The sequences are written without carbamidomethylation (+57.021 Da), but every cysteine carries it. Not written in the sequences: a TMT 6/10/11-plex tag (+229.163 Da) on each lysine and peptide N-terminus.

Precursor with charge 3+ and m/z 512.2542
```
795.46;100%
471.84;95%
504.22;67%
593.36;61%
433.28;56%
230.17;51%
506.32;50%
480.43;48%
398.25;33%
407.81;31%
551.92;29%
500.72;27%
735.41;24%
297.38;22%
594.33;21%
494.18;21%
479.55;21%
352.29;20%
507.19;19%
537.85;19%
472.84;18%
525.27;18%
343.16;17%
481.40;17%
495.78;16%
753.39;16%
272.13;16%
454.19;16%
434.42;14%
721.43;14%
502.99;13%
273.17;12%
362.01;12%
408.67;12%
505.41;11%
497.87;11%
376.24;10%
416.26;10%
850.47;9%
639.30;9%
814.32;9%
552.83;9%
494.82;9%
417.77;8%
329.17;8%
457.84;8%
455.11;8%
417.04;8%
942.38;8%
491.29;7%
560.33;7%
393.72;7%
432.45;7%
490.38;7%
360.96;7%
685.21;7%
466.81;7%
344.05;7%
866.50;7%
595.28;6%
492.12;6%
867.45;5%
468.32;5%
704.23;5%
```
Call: SHACEQCGK
Confidence: very strong
Elemental formula: C56[13C]8H105N17[15N]2O20S2
Theoretical neutral mass: 1533.7434 Da
Error: -1.7 ppm
Explained intensity: 36%
Bond coverage: 7 of 8
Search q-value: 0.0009
From protein: PR domain zinc finger protein 15 (PRDM15, P57071)
Ions assigned: 471.84 [b6++]; 593.36 [y3]; 433.28 [y2]; 407.81 [b5++]; 551.92 [b7++]; 297.38 [y3++]; 594.33 [y3 isotope]; 525.27 [b3]; 343.16 [b4++]; 454.19 [b2]; 434.42 [y2 isotope]; 721.43 [y4]; 376.24 [y1]; 416.26 [y2-NH3]; 850.47 [y5]; 814.32 [b5]; 942.38 [b6]; 685.21 [b4]

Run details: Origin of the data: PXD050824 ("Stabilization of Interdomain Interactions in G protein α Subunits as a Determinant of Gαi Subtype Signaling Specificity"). This sample is of Homo sapiens origin. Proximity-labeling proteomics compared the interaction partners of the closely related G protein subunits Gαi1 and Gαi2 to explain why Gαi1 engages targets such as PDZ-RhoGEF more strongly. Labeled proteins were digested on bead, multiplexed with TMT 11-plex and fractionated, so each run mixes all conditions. Enzymatic digestion was performed using trypsin. Instrument: Orbitrap Fusion; fragmentation: CID. Fragment masses are of low resolution, good to about 0.5 m/z.